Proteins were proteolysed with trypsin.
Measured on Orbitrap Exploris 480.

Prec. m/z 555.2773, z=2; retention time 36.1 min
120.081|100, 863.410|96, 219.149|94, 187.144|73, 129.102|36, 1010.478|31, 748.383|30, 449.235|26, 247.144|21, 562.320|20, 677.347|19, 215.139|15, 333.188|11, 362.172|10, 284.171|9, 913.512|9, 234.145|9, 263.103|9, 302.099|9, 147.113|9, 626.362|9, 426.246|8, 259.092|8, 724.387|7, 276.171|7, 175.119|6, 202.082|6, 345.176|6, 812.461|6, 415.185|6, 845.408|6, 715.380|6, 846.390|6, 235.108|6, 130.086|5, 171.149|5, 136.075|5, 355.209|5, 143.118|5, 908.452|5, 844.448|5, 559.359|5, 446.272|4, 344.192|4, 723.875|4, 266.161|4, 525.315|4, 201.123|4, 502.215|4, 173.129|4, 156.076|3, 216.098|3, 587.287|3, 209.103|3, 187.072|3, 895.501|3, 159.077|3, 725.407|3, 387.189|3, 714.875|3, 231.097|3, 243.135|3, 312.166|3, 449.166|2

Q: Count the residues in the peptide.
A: 10 residues in total.

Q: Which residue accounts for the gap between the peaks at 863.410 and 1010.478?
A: Here the gap is 147.068, a match for phenylalanine (F) with its residue mass of 147.068.

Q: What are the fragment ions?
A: {"120.081": "imm. F", "129.102": "y1-H2O", "130.086": "y1-NH3", "147.113": "y1", "159.077": "int. DA-CO", "173.129": "int. LS-CO", "187.072": "int. DA", "201.123": "int. LS", "216.098": "int. SQ", "219.149": "a2", "234.145": "y2", "235.108": "int. FD-CO", "247.144": "b2", "263.103": "int. FD", "302.099": "int. DAD", "344.192": "y3-H2O", "345.176": "y3-NH3", "362.172": "b3", "387.189": "int. ADLS", "415.185": "int. DADL", "449.166": "int. FDAD", "449.235": "y4", "562.320": "y5", "677.347": "y6", "748.383": "y7", "846.390": "y8-NH3", "863.410": "y8", "1010.478": "y9"}

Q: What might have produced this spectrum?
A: VFDADLSQSK, secure
Looks chimeric with: TLEEFKTSVTVAAHK, charge 3, m/z 554.30; its peaks: b2 215.139, y2 284.171, y3 355.209, y4 426.246, y5 525.315, y6 626.362, y8 812.461, y9 913.512